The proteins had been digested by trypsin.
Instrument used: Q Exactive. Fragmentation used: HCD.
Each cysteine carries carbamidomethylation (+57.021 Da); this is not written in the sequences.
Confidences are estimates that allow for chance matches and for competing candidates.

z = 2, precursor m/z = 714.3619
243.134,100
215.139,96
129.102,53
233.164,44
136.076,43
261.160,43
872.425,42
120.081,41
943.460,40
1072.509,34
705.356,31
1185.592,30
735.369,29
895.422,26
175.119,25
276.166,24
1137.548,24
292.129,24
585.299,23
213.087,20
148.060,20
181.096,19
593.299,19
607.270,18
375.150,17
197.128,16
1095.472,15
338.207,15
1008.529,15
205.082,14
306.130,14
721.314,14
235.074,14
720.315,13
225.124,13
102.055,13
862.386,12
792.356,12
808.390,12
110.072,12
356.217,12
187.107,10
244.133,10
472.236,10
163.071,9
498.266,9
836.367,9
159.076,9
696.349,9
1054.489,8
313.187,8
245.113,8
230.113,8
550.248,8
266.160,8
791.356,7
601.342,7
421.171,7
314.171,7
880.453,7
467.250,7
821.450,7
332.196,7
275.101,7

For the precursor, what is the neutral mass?
The value is 1426.709 Da, the product of (m/z − 1.00728) and 2.

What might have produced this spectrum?
EILEAHKGPFTGE
Confidence: 0.99

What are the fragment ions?
a1+ at 102.055, imm H at 110.072, imm F at 120.081, y1+ at 148.060, internal TG at 159.076, y2+ at 205.082, a2+ at 215.139, b2-H2O+ at 225.124, b2+ at 243.134, internal HK at 266.160, y3+ at 306.130, internal LEA at 314.171, b3-H2O+ at 338.207, b3+ at 356.217, b4-H2O+ at 467.250, y9++ at 472.236, y5+ at 550.248, y11++ at 593.299, y6+ at 607.270, prec-H2O++ at 705.356, y7+ at 735.369, b7+ at 821.450, y8+ at 872.425, y9+ at 943.460, y10-H2O+ at 1054.489, y10+ at 1072.509, y11+ at 1185.592

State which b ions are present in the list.
b2, b3 and b7.

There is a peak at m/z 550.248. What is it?
That peak, m/z 550.248, is y5+: the last 5 residues (PFTGE), charge 1+.

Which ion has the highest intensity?
m/z 243.134 is due to b2+, that is, the first 2 residues (EI), charge 1+.